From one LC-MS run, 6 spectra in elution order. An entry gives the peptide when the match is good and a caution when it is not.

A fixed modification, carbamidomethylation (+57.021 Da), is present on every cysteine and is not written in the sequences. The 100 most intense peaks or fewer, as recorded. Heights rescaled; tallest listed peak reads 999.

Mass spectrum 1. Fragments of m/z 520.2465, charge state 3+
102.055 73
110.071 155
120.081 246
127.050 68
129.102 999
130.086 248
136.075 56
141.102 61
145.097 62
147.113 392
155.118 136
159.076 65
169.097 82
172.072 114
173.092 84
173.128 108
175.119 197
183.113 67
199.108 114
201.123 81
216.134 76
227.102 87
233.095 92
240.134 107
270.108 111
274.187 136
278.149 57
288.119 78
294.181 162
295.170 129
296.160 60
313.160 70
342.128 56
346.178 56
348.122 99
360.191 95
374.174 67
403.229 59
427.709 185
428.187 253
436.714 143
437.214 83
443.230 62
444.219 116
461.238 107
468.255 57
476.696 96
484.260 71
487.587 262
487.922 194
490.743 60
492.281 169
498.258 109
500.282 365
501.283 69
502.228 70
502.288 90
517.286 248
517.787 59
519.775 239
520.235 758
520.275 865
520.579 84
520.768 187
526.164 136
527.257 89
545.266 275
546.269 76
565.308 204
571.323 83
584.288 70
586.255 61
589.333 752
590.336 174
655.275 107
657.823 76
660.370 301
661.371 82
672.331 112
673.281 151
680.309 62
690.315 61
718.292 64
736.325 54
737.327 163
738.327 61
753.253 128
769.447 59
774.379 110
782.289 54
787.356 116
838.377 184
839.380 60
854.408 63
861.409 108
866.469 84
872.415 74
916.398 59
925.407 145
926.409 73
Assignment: RSS[Phospho]DTGSKAPPTFK
Posterior probability: 80%
Lower-ranked matches: RS[Phospho]SDTGSKAPPTFK - 20%
Protein match: Striated muscle preferentially expressed protein kinase (SPEG, Q15772)
Precursor neutral mass: 1557.718 Da
Peak identities for the leading candidate: 120.081 immonium F | 129.102 y1-H2O+ | 130.086 y1-NH3+ | 147.113 y1+ | 278.149 PPT-H2O internal | 294.181 y2+ | 295.170 y5++ | 296.160 PPT internal | 313.160 b3-H3PO4+ | 346.178 PTF internal | 428.187 b4-H3PO4+ | 436.714 b9-H3PO4++ | 437.214 b9-H3PO4++ M+1 | 443.230 PPTF internal | 476.696 b9-H2O++ | 487.587 prec-H3PO4+++ | 487.922 prec-H3PO4+++ M+1 | 492.281 y4+ | 517.286 y10++ | 517.787 y10++ M+1 | 526.164 b4+ | 571.323 y5-H2O+ | 584.288 b12-H3PO4++ | 586.255 b6-H3PO4+ | 589.333 y5+ | 590.336 y5+ M+1 | 657.823 b13-H3PO4++ | 660.370 y6+ | 661.371 y6+ M+1 | 753.253 b7-H2O+ | 872.415 b9-H3PO4+

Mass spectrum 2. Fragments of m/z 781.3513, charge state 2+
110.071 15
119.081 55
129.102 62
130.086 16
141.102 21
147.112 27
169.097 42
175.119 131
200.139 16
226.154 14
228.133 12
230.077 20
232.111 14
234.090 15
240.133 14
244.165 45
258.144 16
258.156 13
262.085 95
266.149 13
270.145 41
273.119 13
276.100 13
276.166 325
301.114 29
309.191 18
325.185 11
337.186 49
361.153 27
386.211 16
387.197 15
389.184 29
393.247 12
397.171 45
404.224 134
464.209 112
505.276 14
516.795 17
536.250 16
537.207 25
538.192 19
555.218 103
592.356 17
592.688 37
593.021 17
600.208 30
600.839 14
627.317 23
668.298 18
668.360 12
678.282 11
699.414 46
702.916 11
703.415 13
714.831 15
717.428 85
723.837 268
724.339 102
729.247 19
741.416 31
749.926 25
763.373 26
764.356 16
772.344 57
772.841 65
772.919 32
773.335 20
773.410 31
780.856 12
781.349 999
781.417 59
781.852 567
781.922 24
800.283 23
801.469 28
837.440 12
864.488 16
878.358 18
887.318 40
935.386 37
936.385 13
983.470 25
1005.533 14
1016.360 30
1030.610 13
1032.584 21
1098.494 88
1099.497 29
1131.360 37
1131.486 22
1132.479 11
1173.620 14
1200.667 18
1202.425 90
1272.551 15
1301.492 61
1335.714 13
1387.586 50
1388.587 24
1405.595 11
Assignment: DGGALGRGPW[Oxidation]DSSDR
Posterior probability: 70%
Lower-ranked matches: DGGALGRGP[Oxidation]WDSSDR - 5%
Precursor neutral mass: 1560.688 Da
Peak identities for the leading candidate: 175.119 y1+ | 230.077 b3+ | 273.119 y2-NH3+ | 301.114 b4+ | 464.209 y4+ | 627.317 b7+ | 714.831 y14-H2O++ | 723.837 y14++ | 724.339 y14++ M+1 | 772.344 prec-H2O++ | 772.841 prec-NH3++ | 781.349 prec++ | 781.852 prec++ M+1 | 878.358 y7+ | 935.386 y8+ | 936.385 y8+ M+1 | 983.470 b10+ | 1098.494 b11+ | 1099.497 b11+ M+1 | 1131.486 y10-NH3+ | 1132.479 y10-NH3+ M+1 | 1272.551 b13+ | 1387.586 b14+ | 1388.587 b14+ M+1

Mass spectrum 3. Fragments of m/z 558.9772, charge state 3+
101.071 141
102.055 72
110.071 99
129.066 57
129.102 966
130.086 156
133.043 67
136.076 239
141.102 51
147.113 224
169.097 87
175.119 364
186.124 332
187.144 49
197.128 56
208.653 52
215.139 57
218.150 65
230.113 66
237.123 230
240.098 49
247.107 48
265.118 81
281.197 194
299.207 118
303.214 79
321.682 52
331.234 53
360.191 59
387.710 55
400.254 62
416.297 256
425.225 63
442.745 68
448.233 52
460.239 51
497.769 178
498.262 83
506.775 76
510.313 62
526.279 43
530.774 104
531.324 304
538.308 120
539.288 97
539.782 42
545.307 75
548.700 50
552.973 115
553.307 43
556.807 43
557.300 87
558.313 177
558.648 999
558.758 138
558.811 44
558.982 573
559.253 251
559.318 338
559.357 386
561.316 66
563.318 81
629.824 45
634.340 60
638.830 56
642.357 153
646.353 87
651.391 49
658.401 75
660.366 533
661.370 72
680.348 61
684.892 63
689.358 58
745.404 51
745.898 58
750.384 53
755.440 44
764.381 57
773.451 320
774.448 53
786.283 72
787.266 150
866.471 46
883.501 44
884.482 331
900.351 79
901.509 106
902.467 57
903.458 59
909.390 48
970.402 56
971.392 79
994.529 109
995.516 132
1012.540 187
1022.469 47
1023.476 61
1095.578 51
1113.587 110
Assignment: none found
Precursor neutral mass: 1673.910 Da

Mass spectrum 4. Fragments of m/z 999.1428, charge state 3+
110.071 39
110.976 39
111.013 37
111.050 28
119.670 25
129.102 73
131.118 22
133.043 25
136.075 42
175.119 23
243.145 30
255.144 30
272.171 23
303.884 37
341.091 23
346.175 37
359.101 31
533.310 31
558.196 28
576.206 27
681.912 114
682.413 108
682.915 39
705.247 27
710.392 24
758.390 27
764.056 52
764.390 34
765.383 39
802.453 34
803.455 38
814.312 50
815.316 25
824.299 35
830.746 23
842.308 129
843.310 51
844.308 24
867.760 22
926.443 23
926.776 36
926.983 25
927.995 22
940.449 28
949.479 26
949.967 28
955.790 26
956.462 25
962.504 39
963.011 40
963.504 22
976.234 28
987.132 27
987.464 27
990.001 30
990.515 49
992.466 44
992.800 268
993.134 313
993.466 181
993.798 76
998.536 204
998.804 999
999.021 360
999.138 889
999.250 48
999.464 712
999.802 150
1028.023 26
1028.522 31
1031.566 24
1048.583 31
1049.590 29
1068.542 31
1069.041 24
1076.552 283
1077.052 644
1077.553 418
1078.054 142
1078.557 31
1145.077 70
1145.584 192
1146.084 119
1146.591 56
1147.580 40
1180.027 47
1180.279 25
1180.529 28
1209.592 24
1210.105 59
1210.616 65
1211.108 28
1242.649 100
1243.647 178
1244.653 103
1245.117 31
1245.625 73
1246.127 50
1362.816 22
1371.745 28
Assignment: ESCQAEHPMASCQDALLPARELGGIPR isolated at M+2
Posterior probability: 99%
Chemical formula: C123H201N39O42S3
Protein match: Transforming acidic coiled-coil-containing protein 2 (TACC2, O95359)
Precursor neutral mass: 2994.407 Da (M+2 peak)
Order not fixed by the main ion series: E1-S2, C3-Q4, S11-C12, Q13-D14, A15-L17, P18-I25
Peak identities: 110.071 immonium H | 133.043 immonium C(cam) | 175.119 y1+ | 255.144 y2-NH3+ | 272.171 y2+ | 359.101 b3-H2O+ | 533.310 y10++ | 558.196 b5-H2O+ | 576.206 b5+ | 681.912 y13++ | 682.413 y13++ M+1 | 682.915 y13++ M+2 | 705.247 b6+ | 803.455 y15++ | 814.312 a7+ | 815.316 a7+ M+1 | 824.299 b7-H2O+ | 842.308 b7+ | 843.310 b7+ M+1 | 844.308 b7+ M+2 | 926.443 y25+++ | 926.776 y25+++ M+1 | 926.983 y17++ | 962.504 y18++ | 963.011 y18++ M+1 | 992.466 prec-H2O+++ | 992.800 prec-NH3+++ | 993.134 prec-NH3+++ M+1 | 993.466 prec-NH3+++ M+2 | 993.798 prec-NH3+++ M+3 | 1028.023 y19++ | 1028.522 y19++ M+1 | 1048.583 y10-NH3+ | 1049.590 y10-NH3+ M+1 | 1076.552 y20++ | 1077.052 y20++ M+1 | 1077.553 y20++ M+2 | 1078.054 y20++ M+3 | 1145.077 y21++ | 1145.584 y21++ M+1 | 1146.084 y21++ M+2 | 1146.591 y21++ M+3 | 1209.592 y22++ | 1245.117 y23++ | 1245.625 y23++ M+1 | 1246.127 y23++ M+2 | 1362.816 y13+

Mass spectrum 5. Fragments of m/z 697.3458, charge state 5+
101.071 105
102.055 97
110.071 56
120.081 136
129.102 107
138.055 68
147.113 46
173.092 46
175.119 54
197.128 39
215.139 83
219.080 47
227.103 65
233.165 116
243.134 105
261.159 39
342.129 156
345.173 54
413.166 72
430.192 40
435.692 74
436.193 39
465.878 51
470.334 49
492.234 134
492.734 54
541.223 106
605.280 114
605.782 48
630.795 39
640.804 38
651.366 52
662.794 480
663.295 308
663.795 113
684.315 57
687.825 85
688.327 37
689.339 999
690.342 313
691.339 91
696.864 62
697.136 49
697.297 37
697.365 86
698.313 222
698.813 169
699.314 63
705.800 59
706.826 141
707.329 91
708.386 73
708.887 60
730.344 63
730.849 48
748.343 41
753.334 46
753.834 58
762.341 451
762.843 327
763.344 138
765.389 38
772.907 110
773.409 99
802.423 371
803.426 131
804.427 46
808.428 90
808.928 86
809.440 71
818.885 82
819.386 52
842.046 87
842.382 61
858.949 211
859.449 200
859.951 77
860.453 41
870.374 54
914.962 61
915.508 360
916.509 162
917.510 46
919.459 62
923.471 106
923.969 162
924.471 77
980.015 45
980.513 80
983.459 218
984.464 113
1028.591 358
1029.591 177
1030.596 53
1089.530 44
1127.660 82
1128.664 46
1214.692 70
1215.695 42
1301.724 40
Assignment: AM[Oxidation]KDGVHDIPEDAQLETAENSSVIIIPECKR isolated at M+1
Posterior probability: 99%
Chemical formula: C146H241N41O53S2
Protein match: Titin (TTN, Q8WZ42)
Precursor neutral mass: 3481.693 Da (M+1 peak)
Order not fixed by the main ion series: A1-M2, K3-D8, P10-E11, P27-K30
Peak identities: 101.071 immonium Q | 102.055 immonium E | 110.071 immonium H | 173.092 TA internal | 175.119 y1+ | 215.139 LE-CO internal | 219.080 b2+ | 227.103 PE internal | 243.134 LE internal | 342.129 PED internal | 345.173 y5++ | 413.166 PEDA internal | 435.692 b8++ | 436.193 b8++ M+1 | 465.878 b13+++ | 492.234 b9++ | 492.734 b9++ M+1 | 541.223 PEDAQ internal | 605.280 b11++ | 605.782 b11++ M+1 | 651.366 y11++ | 662.794 b12++ | 663.295 b12++ M+1 | 663.795 b12++ M+2 | 689.339 y5+ | 690.342 y5+ M+1 | 691.339 y5+ M+2 | 708.386 y12++ | 708.887 y12++ M+1 | 753.334 b14-H2O++ | 753.834 b14-NH3++ | 762.341 b14++ | 762.843 b14++ M+1 | 763.344 b14++ M+2 | 772.907 y13++ | 773.409 y13++ M+1 | 802.423 y6+ | 803.426 y6+ M+1 | 804.427 y6+ M+2 | 808.428 y14++ | 808.928 y14++ M+1 | 818.885 b15++ | 819.386 b15++ M+1 | 842.382 a8+ | 858.949 y15++ | 859.449 y15++ M+1 | 859.951 y15++ M+2 | 860.453 y15++ M+3 | 870.374 b8+ | 914.962 y16-NH3++ | 915.508 y7+ | 916.509 y7+ M+1 | 917.510 y7+ M+2 | 919.459 b9-CH4SO+ | 923.471 y16++ | 923.969 y16++ M+1 | 924.471 y16++ M+2 | 980.015 y17++ | 980.513 y17++ M+1 | 983.459 b9+ | 984.464 b9+ M+1 | 1028.591 y8+ | 1029.591 y8+ M+1 | 1030.596 y8+ M+2 | 1127.660 y9+ | 1128.664 y9+ M+1 | 1214.692 y10+ | 1215.695 y10+ M+1 | 1301.724 y11+

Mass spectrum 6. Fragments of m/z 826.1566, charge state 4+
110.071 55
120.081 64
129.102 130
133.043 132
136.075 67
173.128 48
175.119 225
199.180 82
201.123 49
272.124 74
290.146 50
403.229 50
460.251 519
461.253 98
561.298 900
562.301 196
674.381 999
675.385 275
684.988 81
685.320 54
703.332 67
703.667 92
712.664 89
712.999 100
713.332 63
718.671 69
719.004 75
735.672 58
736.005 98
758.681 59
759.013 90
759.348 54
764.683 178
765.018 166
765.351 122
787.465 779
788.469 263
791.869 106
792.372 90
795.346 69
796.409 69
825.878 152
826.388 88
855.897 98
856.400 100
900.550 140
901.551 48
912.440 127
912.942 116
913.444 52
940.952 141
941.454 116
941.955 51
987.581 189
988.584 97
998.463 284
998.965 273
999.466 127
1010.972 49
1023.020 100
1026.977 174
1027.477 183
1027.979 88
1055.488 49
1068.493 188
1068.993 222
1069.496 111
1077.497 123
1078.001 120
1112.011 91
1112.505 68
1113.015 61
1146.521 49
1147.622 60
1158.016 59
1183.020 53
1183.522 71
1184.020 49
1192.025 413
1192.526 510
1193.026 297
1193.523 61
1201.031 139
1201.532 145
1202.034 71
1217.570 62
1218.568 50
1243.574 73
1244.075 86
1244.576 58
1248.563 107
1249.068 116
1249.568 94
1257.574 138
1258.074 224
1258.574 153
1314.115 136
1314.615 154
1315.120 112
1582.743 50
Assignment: DGVELTDGRHHHIDQLGDGTCSLLITGLDR isolated at M+1
Posterior probability: 99%
Chemical formula: C137H222N44O49S
Protein match: Obscurin (OBSCN, Q5VST9)
Precursor neutral mass: 3300.597 Da (M+1 peak)
Order not fixed by the main ion series: D1-V3, E4-H11, H12-D14
Peak identities: 110.071 immonium H | 133.043 immonium C(cam) | 173.128 SL-CO internal | 175.119 y1+ | 201.123 SL internal | 272.124 b3+ | 290.146 y2+ | 403.229 y3+ | 460.251 y4+ | 461.253 y4+ M+1 | 561.298 y5+ | 562.301 y5+ M+1 | 674.381 y6+ | 675.385 y6+ M+1 | 684.988 b19+++ | 685.320 b19+++ M+1 | 718.671 b20+++ | 719.004 b20+++ M+1 | 787.465 y7+ | 788.469 y7+ M+1 | 791.869 b14++ | 792.372 b14++ M+1 | 855.897 b15++ | 856.400 b15++ M+1 | 900.550 y8+ | 901.551 y8+ M+1 | 912.440 b16++ | 912.942 b16++ M+1 | 913.444 b16++ M+2 | 940.952 b17++ | 941.454 b17++ M+1 | 941.955 b17++ M+2 | 987.581 y9+ | 988.584 y9+ M+1 | 998.463 b18++ | 998.965 b18++ M+1 | 999.466 b18++ M+2 | 1026.977 b19++ | 1027.477 b19++ M+1 | 1027.979 b19++ M+2 | 1068.493 b20-H2O++ | 1068.993 b20-H2O++ M+1 | 1069.496 b20-H2O++ M+2 | 1077.497 b20++ | 1078.001 b20++ M+1 | 1147.622 y10+ | 1192.025 b22-H2O++ | 1192.526 b22-H2O++ M+1 | 1193.026 b22-H2O++ M+2 | 1193.523 b22-H2O++ M+3 | 1201.031 b22++ | 1201.532 b22++ M+1 | 1202.034 b22++ M+2 | 1217.570 b11+ | 1218.568 b11+ M+1 | 1248.563 b23-H2O++ | 1249.068 b23-H2O++ M+1 | 1249.568 b23-H2O++ M+2 | 1257.574 b23++ | 1258.074 b23++ M+1 | 1258.574 b23++ M+2 | 1314.115 b24++ | 1314.615 b24++ M+1 | 1315.120 b24++ M+2 | 1582.743 b14+

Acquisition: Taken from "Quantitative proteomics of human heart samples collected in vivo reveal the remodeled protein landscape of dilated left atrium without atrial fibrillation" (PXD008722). The sample is from Homo sapiens. Tissue homogenized, TCA precipitated, reduced/alkylated, Lys-C/trypsin in-solution digest, C18 SepPak desalting, high-pH reversed-phase prefractionation into 12 fractions; nano-LC C18 1 h gradient, Q Exactive HF, positive ESI, data-dependent Top12 HCD. Proteolysis: trypsin. Spectra were acquired by HCD fragmentation.